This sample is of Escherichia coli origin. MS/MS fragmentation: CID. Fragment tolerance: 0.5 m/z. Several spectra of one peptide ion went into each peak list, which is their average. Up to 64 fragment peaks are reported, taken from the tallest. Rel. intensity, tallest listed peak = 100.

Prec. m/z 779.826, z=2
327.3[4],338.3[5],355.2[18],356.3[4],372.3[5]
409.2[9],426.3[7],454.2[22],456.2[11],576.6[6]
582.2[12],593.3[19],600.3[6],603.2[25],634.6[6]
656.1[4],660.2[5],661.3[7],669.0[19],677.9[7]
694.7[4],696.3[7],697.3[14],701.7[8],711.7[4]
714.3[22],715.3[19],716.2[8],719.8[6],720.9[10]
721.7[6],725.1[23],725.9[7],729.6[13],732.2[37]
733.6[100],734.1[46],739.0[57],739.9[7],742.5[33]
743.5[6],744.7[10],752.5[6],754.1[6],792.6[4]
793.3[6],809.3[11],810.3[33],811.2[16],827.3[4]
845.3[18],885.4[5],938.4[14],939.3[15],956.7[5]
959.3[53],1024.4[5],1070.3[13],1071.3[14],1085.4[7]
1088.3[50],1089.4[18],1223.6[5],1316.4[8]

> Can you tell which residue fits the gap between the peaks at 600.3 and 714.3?
The gap is 114.0, which matches asparagine (N), residue mass 114.0.

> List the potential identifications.
QNEVENLEM(ox)HNEG
Assignment confidence: secure, 99%
Next best: n/a

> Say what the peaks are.
959.3 y8, 1088.3 y9, 732.2 y6, 742.5 b12^2, 810.3 b7-NH3, 603.2 y5, 454.2 b4-NH3, 714.3 b6, 1089.4 y9 isotope, 355.2 b3-NH3, 845.3 y7, 811.2 b7-NH3 isotope, 939.3 b8-NH3, 1071.3 y9-NH3, 697.3 b6-NH3, 938.4 b8-H2O, 1070.3 y9-H2O, 582.2 b5-H2O, 456.2 y4, 809.3 b7-H2O, 1316.4 y11, 696.3 b6-H2O, 1085.4 b9-H2O, 600.3 b5, 1223.6 b10-NH3, 356.3 b3-NH3 isotope

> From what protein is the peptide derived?
Amidophosphoribosyltransferase (purF, P0AG16), residues 493 to 505.